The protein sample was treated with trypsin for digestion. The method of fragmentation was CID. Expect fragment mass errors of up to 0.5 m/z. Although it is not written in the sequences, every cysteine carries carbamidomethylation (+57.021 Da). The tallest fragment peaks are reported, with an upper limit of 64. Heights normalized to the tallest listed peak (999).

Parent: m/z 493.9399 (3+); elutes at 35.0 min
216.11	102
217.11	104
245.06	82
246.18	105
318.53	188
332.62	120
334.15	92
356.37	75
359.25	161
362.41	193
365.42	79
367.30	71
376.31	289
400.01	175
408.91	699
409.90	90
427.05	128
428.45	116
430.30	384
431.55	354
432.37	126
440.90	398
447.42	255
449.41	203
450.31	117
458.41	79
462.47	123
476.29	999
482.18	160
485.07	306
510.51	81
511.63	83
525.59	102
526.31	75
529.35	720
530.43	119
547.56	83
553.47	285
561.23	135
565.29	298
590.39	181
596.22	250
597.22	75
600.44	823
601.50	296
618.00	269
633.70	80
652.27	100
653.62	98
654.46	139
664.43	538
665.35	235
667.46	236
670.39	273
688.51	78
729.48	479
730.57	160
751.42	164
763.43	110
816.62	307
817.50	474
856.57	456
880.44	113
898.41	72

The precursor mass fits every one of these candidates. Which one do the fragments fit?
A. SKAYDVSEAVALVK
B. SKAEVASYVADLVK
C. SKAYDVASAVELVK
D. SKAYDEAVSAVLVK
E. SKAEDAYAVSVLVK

Choose A, SKAYDVSEAVALVK. Number of matched b and y ions: 25 for A, 8 for B, 16 for C, 14 for D and 9 for E.

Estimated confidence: 99%
Annotation:
246.18,y2
359.25,y3
430.30,y4
529.35,y5
600.44,y6
729.48,y7
365.42,y7 2+
816.62,y8
408.91,y8 2+
458.41,y9 2+
216.11,b2
565.29,b5
664.43,b6
751.42,b7
376.31,b7 2+
880.44,b8
440.90,b8 2+
476.29,b9 2+
561.23,b11 2+
618.00,b12 2+
667.46,b13 2+
356.37,y7-H2O 2+
367.30,b7-H2O 2+
530.43,y5 M+1
601.50,y6 M+1
665.35,b6 M+1
730.57,y7 M+1